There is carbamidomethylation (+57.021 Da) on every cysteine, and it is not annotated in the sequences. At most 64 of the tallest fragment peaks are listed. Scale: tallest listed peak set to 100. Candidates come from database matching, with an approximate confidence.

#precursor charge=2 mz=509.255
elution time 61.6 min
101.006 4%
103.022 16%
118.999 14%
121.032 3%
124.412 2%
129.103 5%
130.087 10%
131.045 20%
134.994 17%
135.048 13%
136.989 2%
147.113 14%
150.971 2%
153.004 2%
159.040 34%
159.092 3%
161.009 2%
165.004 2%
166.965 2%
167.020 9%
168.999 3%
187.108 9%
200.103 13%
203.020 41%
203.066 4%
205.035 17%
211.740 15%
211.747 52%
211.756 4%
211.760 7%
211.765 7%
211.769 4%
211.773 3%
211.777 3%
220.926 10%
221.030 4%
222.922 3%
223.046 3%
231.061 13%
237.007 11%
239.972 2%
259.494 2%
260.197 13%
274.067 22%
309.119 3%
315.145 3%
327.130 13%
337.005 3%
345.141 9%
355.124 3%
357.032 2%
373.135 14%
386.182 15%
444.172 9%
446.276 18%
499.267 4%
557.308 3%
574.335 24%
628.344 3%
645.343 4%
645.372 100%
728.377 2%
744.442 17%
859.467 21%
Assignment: [Carbamyl]-DDVAQWLK, probability 99%
PTMs: carbamylation on the N-terminus
Elemental formula: C45H68N12O15
Share of listed intensity explained: 53%
From protein: Transcription factor ETV6 (ETV6, P41212)
Organism: Homo sapiens
Precursor neutral mass: 1016.495 Da
Residues the ladder does not order: none
Peak labels: 129.103 (y_1-H2O); 130.087 (y_1-NH3); 131.045 (a_1); 147.113 (y_1); 159.040 (b_1); 159.092 (Imm-W); 200.103 (internal AQ); 260.197 (y_2); 274.067 (b_2); 315.145 (internal QW); 345.141 (a_3); 355.124 (b_3-H2O); 373.135 (b_3); 386.182 (internal AQW); 444.172 (b_4); 446.276 (y_3); 499.267 (internal AQWL); 557.308 (y_4-NH3); 574.335 (y_4); 628.344 (y_5-NH3); 645.372 (y_5); 744.442 (y_6); 859.467 (y_7)

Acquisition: Derived from Homo sapiens. The sample: strain: U2OS; material: cells; extract: SUMO-modified peptides enriched; method: Q Exactive HF, fractionated; fraction: fraction 1. Cleaved with trypsin. How were the ions fragmented? By HCD.